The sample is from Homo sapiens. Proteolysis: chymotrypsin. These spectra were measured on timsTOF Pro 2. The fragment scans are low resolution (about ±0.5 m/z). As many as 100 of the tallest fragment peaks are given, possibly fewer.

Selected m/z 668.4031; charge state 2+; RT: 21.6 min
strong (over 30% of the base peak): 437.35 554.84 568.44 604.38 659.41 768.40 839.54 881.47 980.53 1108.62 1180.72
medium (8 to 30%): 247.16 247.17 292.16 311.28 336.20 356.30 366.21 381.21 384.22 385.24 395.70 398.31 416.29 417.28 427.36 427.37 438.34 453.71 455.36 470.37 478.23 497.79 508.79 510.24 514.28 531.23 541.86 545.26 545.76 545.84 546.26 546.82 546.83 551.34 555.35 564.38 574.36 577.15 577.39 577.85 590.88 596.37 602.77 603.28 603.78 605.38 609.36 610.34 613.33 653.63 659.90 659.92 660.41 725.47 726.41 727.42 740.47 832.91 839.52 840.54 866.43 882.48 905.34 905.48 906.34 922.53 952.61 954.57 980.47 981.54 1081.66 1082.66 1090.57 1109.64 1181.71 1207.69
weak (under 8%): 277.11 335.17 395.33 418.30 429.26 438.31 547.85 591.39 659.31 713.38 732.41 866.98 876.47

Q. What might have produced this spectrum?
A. KVKVLGDVIEVH
P(correct): 0.99
Other possibilities: none close

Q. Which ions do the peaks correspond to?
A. 384.22 y3 | 596.37 y5 | 768.40 y7 | 881.47 y8 | 980.53 y9 | 1108.62 y10 | 554.84 y10²⁺ | 1207.69 y11 | 604.38 y11²⁺ | 356.30 b3 | 455.36 b4 | 568.44 b5 | 740.47 b7 | 839.54 b8 | 952.61 b9 | 1081.66 b10 | 1180.72 b11 | 366.21 y3-H2O | 437.35 b4-H2O | 551.34 b5-NH3 | 427.36 a4 | 659.41 prec-H2O²⁺ | 840.54 b8 iso1 | 882.48 y8 iso1 | 981.54 y9 iso1 | 1109.64 y10 iso1 | 1181.71 b11 iso1

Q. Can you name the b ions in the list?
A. b3, b4, b5, b7, b8, b9, b10 and b11.